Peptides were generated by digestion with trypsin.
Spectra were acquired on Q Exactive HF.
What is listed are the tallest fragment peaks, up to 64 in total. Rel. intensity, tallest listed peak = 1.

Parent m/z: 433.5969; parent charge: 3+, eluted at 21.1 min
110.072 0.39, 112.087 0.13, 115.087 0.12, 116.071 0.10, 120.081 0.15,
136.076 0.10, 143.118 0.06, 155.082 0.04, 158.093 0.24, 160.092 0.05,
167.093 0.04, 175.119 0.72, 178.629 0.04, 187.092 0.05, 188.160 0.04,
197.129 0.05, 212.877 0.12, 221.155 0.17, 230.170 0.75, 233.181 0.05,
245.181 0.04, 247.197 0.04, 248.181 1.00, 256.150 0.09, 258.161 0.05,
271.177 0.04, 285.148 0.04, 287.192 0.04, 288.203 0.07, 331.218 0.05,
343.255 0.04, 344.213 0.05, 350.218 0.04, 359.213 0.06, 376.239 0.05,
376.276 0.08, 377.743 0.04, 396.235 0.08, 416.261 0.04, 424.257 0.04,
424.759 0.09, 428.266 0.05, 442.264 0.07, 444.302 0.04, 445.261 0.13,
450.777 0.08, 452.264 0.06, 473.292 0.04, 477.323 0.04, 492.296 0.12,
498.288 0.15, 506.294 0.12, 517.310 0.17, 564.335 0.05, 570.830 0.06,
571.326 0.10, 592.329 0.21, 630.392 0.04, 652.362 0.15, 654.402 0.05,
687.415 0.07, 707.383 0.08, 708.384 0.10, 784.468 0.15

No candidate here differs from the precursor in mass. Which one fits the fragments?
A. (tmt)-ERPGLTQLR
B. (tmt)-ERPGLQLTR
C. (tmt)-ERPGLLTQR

Answer: A, (tmt)-ERPGLTQLR. Matched ions (b and y): 12 for A, 8 for B and 8 for C.

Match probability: 0.99
Peak labels:
mz,ion
112.09,Imm-R-17
158.09,y1-17
175.12,y1
230.17,intact tag
258.16,b2^2
271.18,y2-17
288.20,y2
331.22,a1
344.21,y6^2
359.21,b1
416.26,y3
442.26,b6^2
498.29,b2-17
506.29,b7^2
517.31,y4
630.39,y5
652.36,b4-17
687.42,y6
784.47,y7